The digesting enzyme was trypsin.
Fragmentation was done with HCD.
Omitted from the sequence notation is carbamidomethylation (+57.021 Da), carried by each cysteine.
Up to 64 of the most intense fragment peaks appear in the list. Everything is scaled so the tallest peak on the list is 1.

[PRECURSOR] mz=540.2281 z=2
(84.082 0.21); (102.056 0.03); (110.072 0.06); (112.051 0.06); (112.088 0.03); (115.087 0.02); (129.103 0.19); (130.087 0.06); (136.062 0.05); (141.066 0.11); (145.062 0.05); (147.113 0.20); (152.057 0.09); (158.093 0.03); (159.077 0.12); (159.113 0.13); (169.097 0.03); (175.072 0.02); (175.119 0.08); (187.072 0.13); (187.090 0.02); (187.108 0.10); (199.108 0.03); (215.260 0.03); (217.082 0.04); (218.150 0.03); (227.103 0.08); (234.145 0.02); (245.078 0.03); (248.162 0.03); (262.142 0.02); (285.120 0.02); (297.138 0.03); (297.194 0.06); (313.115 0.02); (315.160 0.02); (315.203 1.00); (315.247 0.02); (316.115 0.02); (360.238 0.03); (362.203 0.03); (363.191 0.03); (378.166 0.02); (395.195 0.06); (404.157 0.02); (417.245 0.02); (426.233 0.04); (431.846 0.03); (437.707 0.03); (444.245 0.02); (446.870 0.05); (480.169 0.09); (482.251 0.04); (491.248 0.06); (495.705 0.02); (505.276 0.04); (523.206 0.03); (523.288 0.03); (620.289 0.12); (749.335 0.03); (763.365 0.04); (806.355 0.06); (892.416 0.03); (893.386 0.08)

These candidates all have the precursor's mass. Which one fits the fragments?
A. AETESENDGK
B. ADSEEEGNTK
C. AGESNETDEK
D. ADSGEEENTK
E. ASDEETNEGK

The answer is D. Series b and y, matched ions: 1 for A, 6 for B, 1 for C, 9 for D and 3 for E.

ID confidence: 99%
Peak labels: y1 (147.113), y2 (248.162), y3 (362.203), y4 (491.248), y5 (620.289), y6 (749.335), y7 (806.355), y8 (893.386), b2 (187.072), y1-H2O (129.103), y1-NH3 (130.087), y9-H2O++ (495.705), b4-H2O (313.115), a2 (159.077), int. GEE (316.115), immonium K-NH3 (84.082), immonium E (102.056)